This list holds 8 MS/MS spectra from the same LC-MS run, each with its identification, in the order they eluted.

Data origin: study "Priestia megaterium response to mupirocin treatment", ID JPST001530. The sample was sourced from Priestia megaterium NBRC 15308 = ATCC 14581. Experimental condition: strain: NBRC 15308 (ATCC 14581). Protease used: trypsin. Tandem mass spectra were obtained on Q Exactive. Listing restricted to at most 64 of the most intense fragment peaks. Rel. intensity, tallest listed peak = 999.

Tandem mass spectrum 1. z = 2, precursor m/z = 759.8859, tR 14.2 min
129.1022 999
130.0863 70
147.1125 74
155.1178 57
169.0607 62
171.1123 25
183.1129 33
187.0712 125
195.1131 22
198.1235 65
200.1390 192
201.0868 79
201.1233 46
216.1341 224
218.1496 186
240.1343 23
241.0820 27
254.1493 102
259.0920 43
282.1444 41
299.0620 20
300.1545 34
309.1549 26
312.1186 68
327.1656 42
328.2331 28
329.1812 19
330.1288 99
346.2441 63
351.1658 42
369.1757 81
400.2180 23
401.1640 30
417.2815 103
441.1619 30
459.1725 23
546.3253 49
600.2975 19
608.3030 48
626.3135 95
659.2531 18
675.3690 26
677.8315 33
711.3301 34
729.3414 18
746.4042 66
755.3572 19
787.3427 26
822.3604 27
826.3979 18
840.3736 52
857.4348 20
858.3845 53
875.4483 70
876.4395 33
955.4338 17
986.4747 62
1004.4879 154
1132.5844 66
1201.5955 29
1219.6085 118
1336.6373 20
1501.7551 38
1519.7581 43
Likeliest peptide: EGISKEEAEEAKAK (confident)
Fragment assignments:
129.10  y1-H2O
130.09  y1-NH3
147.11  y1
169.06  b2-H2O
187.07  b2
200.14  y2-H2O
201.12  y2-NH3
218.15  y2
282.14  b3-H2O
300.15  b3
312.12  internal-EEA-H2O
328.23  y3-H2O
329.18  internal-EAK
330.13  internal-EEA
346.24  y3
369.18  b4-H2O
400.22  internal-EAKA
401.16  internal-AEEA
417.28  y4
459.17  internal-EEAE
546.33  y5
626.31  b6-H2O
675.37  y6
677.83  b13-H2O^2
746.40  y7
755.36  b7-H2O
826.40  b8-H2O
857.43  y8-H2O
875.45  y8
955.43  b9-H2O
986.47  y9-H2O
1004.49  y9
1132.58  y10
1201.60  y11-H2O
1219.61  y11

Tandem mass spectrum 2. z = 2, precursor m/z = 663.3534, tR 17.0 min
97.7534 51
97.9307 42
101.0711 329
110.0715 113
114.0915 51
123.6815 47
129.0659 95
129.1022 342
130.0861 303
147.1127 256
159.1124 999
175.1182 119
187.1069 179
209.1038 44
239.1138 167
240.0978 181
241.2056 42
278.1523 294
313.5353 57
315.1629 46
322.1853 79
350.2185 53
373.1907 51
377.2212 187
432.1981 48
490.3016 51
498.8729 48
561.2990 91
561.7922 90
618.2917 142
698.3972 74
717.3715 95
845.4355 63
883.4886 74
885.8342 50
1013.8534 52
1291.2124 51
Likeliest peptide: SVQQGQAHIVMK (confident)
Fragment assignments:
101.07  imm Q
110.07  imm H
129.10  y1-H2O
130.09  y1-NH3
147.11  y1
159.11  a2
187.11  b2
209.10  internal-AH
278.15  y2
315.16  b3
322.19  internal-AHI
350.22  internal-HIV
377.22  y3
490.30  y4
561.79  y10-NH3^2
698.40  y6
883.49  y8

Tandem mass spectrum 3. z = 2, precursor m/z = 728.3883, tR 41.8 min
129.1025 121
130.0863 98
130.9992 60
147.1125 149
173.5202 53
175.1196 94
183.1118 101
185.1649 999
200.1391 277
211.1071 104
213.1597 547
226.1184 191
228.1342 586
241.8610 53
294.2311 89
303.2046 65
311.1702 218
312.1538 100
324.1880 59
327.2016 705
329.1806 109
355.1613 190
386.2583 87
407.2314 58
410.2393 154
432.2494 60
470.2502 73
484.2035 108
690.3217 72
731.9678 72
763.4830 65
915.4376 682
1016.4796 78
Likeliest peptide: VINLTPQEEEGVK (confident)
Fragment assignments:
129.10  y1-H2O
130.09  y1-NH3
147.11  y1
185.16  a2
200.14  internal-IN-CO
213.16  b2
226.12  internal-PQ
228.13  internal-IN
303.20  y3
311.17  internal-NLT-H2O
327.20  b3
329.18  internal-NLT
355.16  internal-PQE
432.25  y4
484.20  internal-PQEE
690.32  y6
915.44  y8
1016.48  y9

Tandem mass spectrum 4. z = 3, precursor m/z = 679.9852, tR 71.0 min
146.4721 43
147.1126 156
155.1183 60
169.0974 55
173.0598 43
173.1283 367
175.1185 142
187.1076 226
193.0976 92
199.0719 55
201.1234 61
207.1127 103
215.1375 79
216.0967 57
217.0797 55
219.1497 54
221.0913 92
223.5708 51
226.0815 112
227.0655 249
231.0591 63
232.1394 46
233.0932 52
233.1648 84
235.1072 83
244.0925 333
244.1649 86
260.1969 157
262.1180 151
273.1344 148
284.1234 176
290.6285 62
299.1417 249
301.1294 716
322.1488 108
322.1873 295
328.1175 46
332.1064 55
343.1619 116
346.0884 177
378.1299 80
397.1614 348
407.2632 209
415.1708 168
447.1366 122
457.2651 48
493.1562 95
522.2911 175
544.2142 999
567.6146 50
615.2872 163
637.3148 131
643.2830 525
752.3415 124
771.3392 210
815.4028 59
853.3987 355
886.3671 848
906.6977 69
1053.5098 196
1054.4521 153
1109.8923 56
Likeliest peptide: HYNEVQDVSLTDDDFLK (confident)
Fragment assignments:
147.11  y1
169.10  internal-VS-H2O
173.13  internal-SL-CO
187.11  internal-VS
199.07  internal-TD-H2O
201.12  internal-SL
215.14  internal-LT
216.10  internal-NE-CO
217.08  internal-TD
226.08  internal-NE-H2O
231.06  internal-DD
244.09  internal-NE
260.20  y2
273.13  a2
301.13  b2
322.15  b5^2
332.11  internal-TDD
343.16  internal-NEV
346.09  internal-DDD
378.13  internal-DDF
397.16  b3-H2O
407.26  y3
415.17  b3
447.14  internal-TDDD
493.16  internal-DDDF
522.29  y4
544.21  b4
615.29  a5
637.31  y5
643.28  b5
752.34  y6
771.34  b6
853.40  y7
886.37  b7
1053.51  y9
1054.45  b9-H2O

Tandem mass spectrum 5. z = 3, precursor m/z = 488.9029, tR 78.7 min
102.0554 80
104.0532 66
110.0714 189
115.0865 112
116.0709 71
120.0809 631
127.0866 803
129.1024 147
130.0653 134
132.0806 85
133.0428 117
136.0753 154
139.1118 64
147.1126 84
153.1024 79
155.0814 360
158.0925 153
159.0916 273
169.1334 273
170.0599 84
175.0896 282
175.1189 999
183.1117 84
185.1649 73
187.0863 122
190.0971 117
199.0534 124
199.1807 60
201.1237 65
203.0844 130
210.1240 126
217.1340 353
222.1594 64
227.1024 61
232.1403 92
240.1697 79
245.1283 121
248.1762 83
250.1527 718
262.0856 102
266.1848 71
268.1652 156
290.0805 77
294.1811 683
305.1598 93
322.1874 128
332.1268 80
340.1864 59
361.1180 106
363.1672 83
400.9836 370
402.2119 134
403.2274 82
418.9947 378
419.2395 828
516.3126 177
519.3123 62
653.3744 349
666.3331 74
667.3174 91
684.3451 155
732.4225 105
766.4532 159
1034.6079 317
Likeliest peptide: AMEAWETQVPFR (fairly confident)
Fragment assignments:
102.06  imm E
104.05  imm M
120.08  imm F
158.09  y1-NH3
159.09  imm W
175.09  a2
175.12  y1
203.08  b2
210.12  y3^2
305.16  y2-NH3
322.19  y2
332.13  b3
402.21  y3-NH3
419.24  y3

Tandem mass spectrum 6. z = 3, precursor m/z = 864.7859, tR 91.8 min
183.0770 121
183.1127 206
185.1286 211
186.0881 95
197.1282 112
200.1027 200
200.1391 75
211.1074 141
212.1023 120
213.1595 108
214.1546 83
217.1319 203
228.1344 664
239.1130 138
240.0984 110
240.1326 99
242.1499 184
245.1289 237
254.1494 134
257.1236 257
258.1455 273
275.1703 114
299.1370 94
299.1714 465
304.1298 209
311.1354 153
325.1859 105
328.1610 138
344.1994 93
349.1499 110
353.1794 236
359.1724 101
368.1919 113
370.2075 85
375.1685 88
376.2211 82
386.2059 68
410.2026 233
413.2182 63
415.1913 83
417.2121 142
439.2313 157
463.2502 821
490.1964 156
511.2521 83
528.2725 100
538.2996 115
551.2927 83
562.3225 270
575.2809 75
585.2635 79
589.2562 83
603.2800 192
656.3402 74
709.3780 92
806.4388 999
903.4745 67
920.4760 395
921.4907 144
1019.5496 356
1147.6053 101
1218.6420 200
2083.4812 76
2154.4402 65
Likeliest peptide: LNAYSAVSAQQLQAQVNPFVSTQK (confident)
Fragment assignments:
186.09  internal-NA
200.10  internal-AQ
200.14  a2
211.11  b2-NH3
212.10  internal-NP
214.15  internal-QL-CO
217.13  internal-PF-CO
228.13  b2
242.15  internal-QL
245.13  internal-PF
257.12  internal-QQ
258.15  y2-NH3
275.17  y2
299.17  b3
328.16  internal-AQQ
349.15  internal-NAY
359.17  internal-NPF
370.21  internal-QQL
376.22  y3
415.19  internal-SAQQ
439.23  internal-QVNP
463.25  y4
562.32  y5
603.28  b6-NH3
709.38  y6
806.44  y7
920.48  y8
1019.55  y9
1147.61  y10
1218.64  y11

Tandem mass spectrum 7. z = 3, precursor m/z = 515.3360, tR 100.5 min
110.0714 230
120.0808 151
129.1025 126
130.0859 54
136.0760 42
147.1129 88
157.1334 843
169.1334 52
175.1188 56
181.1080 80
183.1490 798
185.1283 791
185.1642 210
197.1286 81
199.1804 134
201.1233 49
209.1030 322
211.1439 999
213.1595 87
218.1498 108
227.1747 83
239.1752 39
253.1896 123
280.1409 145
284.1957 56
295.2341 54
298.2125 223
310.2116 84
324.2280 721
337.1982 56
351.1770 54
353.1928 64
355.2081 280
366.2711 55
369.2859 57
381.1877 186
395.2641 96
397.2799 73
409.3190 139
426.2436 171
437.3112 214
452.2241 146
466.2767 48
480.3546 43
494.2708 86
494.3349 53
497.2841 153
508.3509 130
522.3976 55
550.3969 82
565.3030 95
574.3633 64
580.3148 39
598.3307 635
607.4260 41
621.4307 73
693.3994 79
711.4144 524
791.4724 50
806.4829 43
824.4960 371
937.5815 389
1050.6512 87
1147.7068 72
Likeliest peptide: IAIVPLLLLTAAHAK (confident)
Fragment assignments:
110.07  imm H
129.10  y1-H2O
130.09  y1-NH3
147.11  y1
157.13  a2
169.13  internal-VP-CO
181.11  internal-AH-CO
183.15  internal-PL-CO
185.13  b2
185.16  internal-IV-CO
197.13  internal-VP
199.18  internal-LL-CO
201.12  y2-NH3
209.10  internal-AH
211.14  internal-PL
213.16  internal-IV
218.15  y2
227.17  internal-LL
280.14  internal-AAH
284.20  internal-AIV
298.21  b3
310.21  internal-IVP
324.23  internal-PLL
337.20  y3-H2O
351.18  internal-AAHA
355.21  y3
369.29  a4
381.19  internal-TAAH
397.28  b4
426.24  y4
437.31  internal-PLLL
494.33  b5
497.28  y5
550.40  internal-PLLLL
574.36  y11^2
580.31  y6-H2O
598.33  y6
693.40  y7-H2O
711.41  y7
806.48  y8-H2O
824.50  y8
937.58  y9

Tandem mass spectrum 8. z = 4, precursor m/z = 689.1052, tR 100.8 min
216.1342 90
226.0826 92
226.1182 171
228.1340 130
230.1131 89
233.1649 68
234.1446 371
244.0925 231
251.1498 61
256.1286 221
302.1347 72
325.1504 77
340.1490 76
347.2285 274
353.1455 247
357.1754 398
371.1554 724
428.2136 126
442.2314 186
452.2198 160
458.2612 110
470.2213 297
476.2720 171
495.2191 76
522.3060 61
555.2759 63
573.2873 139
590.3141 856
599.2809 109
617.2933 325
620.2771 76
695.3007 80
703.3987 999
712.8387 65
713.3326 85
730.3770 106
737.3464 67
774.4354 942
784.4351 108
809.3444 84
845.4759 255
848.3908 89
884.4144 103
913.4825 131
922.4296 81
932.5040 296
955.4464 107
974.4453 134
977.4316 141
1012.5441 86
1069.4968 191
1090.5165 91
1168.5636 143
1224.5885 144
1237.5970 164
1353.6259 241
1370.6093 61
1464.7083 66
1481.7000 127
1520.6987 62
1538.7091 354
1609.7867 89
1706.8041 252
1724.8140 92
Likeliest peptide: LAPASDVFIEDLHEAGGVSAALNELSK (fairly confident)
Fragment assignments:
216.13  y2-H2O
230.11  internal-SAA
234.14  y2
256.13  internal-PAS
302.13  internal-SDV
347.23  y3
357.18  internal-LNE
371.16  internal-PASD
428.21  internal-ALNE
458.26  y4-H2O
470.22  internal-PASDV
476.27  y4
495.22  internal-EDLH
555.28  b6
573.29  y5-NH3
590.31  y5
617.29  internal-PASDVF
703.40  y6
774.44  y7
845.48  y8
932.50  y9
Likely co-fragmented peptide: QLFAQAGLPQVEYVSFIR (3+, m/z 689.37): y4 522.31, y6 784.44, y7 913.48, y8 1012.54